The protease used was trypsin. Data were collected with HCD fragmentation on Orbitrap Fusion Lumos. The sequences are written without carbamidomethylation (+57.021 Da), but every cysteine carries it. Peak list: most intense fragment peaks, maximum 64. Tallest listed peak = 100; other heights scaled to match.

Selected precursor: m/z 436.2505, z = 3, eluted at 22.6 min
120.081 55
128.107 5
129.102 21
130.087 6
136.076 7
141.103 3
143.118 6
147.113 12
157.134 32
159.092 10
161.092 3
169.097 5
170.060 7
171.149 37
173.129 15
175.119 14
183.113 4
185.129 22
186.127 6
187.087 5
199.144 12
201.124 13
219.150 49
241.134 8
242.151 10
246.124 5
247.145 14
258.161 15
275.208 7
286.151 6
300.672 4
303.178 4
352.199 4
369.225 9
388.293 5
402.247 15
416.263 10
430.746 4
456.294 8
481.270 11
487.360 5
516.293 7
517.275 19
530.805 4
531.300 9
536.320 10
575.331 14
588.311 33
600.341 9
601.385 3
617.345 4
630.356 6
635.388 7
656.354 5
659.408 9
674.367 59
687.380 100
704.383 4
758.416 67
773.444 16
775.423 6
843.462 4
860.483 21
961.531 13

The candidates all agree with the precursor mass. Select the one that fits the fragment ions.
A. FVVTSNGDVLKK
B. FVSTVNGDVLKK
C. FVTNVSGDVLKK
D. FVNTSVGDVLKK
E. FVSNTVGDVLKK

A, i.e. FVVTSNGDVLKK. Matched b and y ions: 11 for A, 8 for B, 7 for C, 7 for D and 7 for E.

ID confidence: near certain, 99%
Ions assigned:
120.081 imm F
219.150 a2
860.483 y8
129.102 y1-H2O
247.145 b2
961.531 y9
147.113 y1
481.270 y9(2+)
659.408 y6
275.208 y2
130.087 y1-NH3
388.293 y3
487.360 y4
530.805 y10(2+)
430.746 y8(2+)
843.462 y8-NH3